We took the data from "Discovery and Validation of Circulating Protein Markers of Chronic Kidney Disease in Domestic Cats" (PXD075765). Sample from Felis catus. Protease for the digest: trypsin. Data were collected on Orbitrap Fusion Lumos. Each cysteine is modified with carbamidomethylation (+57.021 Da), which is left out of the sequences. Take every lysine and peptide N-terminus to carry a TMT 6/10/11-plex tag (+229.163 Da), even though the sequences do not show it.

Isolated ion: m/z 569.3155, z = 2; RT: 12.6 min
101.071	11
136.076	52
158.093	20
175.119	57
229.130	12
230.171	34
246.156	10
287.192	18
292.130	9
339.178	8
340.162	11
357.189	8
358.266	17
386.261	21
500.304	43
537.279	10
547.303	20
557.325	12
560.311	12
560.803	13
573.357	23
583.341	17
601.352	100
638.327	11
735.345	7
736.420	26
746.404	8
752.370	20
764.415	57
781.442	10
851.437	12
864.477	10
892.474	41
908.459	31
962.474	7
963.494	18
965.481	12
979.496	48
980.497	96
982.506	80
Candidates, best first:
1. GVNTYQAR (0.99)
Mods: only the fixed ones
Bond coverage: 7 of 7
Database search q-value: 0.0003
From protein: complement subcomponent C1r (C1R, A0ABI7YST5)
Protein positions: 440-447
Protein's organism: Felis catus
Neutral mass: 1136.616 Da
Peak labels: 101.071 (Imm-Q) | 136.076 (Imm-Y) | 158.093 (y1-NH3) | 175.119 (y1) | 229.130 (y2-NH3) | 230.171 (intact tag) | 246.156 (y2) | 287.192 (b1) | 292.130 (int YQ) | 357.189 (y3-NH3) | 358.266 (a2) | 386.261 (b2) | 500.304 (b3) | 537.279 (y4) | 560.311 (precursor-H2O++) | 560.803 (precursor-NH3++) | 573.357 (a4) | 583.341 (b4-H2O) | 601.352 (b4) | 638.327 (y5) | 735.345 (y6-NH3) | 736.420 (a5) | 746.404 (b5-H2O) | 752.370 (y6) | 764.415 (b5) | 851.437 (y7) | 864.477 (a6) | 892.474 (b6)